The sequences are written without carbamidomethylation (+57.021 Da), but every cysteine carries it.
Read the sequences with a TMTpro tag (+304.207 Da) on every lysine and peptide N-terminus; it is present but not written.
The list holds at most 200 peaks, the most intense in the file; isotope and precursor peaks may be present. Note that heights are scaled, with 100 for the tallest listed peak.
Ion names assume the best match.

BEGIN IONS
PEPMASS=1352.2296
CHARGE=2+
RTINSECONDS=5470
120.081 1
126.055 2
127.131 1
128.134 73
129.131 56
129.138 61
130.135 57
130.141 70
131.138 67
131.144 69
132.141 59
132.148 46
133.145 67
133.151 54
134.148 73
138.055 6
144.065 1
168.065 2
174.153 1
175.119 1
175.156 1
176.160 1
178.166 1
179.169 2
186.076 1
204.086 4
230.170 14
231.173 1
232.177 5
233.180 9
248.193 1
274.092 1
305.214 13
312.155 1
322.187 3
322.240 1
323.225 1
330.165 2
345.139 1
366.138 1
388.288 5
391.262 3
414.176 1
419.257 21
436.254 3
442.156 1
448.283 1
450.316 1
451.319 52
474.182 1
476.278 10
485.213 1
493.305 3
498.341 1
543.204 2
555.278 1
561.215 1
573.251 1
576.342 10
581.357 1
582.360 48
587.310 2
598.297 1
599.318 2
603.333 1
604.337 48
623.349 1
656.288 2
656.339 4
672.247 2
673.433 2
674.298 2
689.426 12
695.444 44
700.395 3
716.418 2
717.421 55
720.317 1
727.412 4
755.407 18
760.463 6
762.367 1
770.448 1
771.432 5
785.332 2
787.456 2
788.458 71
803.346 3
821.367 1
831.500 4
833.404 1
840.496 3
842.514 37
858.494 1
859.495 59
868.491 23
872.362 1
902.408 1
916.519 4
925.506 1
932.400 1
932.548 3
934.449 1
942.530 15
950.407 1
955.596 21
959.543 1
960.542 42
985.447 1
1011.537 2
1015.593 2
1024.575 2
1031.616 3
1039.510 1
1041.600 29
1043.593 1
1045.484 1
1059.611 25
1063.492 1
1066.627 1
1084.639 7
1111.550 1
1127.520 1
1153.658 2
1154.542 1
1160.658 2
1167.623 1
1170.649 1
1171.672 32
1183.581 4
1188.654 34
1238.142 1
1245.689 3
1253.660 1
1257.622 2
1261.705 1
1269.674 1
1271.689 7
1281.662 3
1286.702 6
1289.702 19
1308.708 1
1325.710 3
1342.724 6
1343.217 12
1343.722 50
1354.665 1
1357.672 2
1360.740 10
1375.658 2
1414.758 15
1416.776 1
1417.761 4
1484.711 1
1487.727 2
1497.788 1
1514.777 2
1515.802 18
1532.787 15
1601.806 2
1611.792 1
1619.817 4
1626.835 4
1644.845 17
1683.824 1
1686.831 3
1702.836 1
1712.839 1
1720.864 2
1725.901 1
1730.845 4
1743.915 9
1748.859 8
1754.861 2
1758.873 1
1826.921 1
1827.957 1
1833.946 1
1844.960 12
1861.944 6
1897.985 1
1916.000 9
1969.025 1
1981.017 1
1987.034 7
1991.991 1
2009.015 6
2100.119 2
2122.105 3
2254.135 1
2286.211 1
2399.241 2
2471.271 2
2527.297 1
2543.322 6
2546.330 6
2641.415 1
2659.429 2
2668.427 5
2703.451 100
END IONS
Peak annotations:
  451.319 y_1 +K
  582.360 y_2 +M
  695.444 y_3 +L
  842.514 y_4 +F
  955.596 y_5 +L
  1084.639 y_6 +E
  1171.672 y_7 +S
  1286.702 y_8 +D
  1343.722 y_9 +G
  1414.758 y_10 +A
  1515.802 y_11 +T
  1644.845 y_12 +E
  1743.915 y_13 +V
  1844.960 y_14 +T
  1916.000 y_15 +A
  1987.034 y_16 +A
  2100.119 y_17 +L
  419.257 b_1 +N
  476.278 b_2 +G
  604.337 b_3 +Q
  717.421 b_4 +L
  788.458 b_5 +A
  859.495 b_6 +A
  960.542 b_7 +T
  1059.611 b_8 +V
  1188.654 b_9 +E
  1289.702 b_10 +T
  1360.740 b_11 +A
  1417.761 b_12 +G
  1532.787 b_13 +D
  1619.817 b_14 +S
  1748.859 b_15 +E
  1861.944 b_16 +L
  2009.015 b_17 +F
  2122.105 b_18 +L
  1066.627 y_6-H2O
  1153.658 y_7-H2O
  1269.674 y_8-NH3
  1325.710 y_9-H2O
  1497.788 y_11-H2O
  1626.835 y_12-H2O
  1725.901 y_13-H2O
  1897.985 y_15-H2O
  1969.025 y_16-H2O
  587.310 b_3-NH3
  700.395 b_4-NH3
  770.448 b_5-H2O
  771.432 b_5-NH3
  942.530 b_7-H2O
  1041.600 b_8-H2O
  1170.649 b_9-H2O
  1271.689 b_10-H2O
  1342.724 b_11-H2O
  1514.777 b_13-H2O
  1601.806 b_14-H2O
  1730.845 b_15-H2O
  1991.991 b_17-NH3
  391.262 a_1
  448.283 a_2
  576.342 a_3
  689.426 a_4
  760.463 a_5
  831.500 a_6
  932.548 a_7
  1031.616 a_8
  1160.658 a_9
  1261.705 a_10
  1720.864 a_15
  1833.946 a_16
  1981.017 a_17
  1343.217 p-H2O++
  2703.451 p
  312.155 TVE-H2O internal
  330.165 TVE internal
  345.139 TAGD internal
  120.081 immonium F
  305.214 tag ion
  127.131 reporter
  128.134 reporter
  129.131 reporter
  129.138 reporter
  130.135 reporter
  130.141 reporter
  131.138 reporter
  131.144 reporter
  132.141 reporter
  132.148 reporter
  133.145 reporter
  133.151 reporter
  134.148 reporter
Best hit: NGQLAATVETAGDSELFLMK - very strong, 99%
Modified residues: only the fixed ones
Chemical formula: C106[13C]14H197N25[15N]4O38S
Theoretical neutral mass: 2702.4446 Da
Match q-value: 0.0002
Measured neutral mass: 2702.445 Da
Stretches of unproven order: none

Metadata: organism=Rattus norvegicus. Sample conditions: material: hippocampus; time: aged (70 weeks old at start); tmt mix: ethanol gavage and water gavage rats; fraction: 24. Protein cleavage by trypsin. Note that the instrument was Q Exactive HF.